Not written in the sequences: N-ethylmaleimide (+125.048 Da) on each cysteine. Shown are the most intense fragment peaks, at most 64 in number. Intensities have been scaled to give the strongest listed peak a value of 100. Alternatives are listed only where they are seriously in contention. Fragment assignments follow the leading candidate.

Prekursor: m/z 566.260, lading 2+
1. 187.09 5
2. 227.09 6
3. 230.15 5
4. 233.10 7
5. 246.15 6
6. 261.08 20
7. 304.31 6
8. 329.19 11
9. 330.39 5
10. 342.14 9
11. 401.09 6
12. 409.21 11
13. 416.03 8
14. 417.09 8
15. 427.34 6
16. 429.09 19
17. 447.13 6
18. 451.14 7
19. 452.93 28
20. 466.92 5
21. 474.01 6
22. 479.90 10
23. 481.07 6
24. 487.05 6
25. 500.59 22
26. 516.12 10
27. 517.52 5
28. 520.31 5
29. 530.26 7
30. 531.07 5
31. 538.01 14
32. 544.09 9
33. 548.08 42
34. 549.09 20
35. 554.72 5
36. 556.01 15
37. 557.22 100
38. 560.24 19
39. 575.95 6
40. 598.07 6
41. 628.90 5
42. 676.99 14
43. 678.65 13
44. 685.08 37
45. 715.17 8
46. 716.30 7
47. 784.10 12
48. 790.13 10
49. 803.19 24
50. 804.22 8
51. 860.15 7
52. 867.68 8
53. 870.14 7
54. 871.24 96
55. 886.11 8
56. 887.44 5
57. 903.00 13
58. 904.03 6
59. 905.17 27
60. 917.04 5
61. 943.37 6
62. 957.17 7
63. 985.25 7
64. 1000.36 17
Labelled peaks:
- 246.15: y(2)+ +AR
- 409.21: y(3)+ +Y
- 556.01: y(4)+ +F
- 685.08: y(5)+ +E
- 784.10: y(6)+ +V
- 871.24: y(7)+ +S
- 1000.36: y(8)+ +E
- 500.59: y(8)++
- 261.08: b(2)+ +ME
- 447.13: b(4)+ +SV
- 575.95: b(5)+ +E
- 886.11: b(7)+ +FY
- 957.17: b(8)+ +A
- 429.09: b(4)-H2O+
- 548.08: a(5)+
- 557.22: parent-H2O++
Possible identities:
1. MESVEFYAR 99%
PTMs: none; Formula: C50H74N12O16S; Calculated monoisotopic mass: 1130.5066 Da; Share of listed intensity explained: 49%; Observed mass: 1130.505 Da; Order taken from the database: none

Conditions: Proteins were cut into peptides with trypsin. For these measurements the instrument was Orbitrap Fusion Lumos and fragmentation was done by CID. Expect fragment mass errors of up to 0.5 m/z.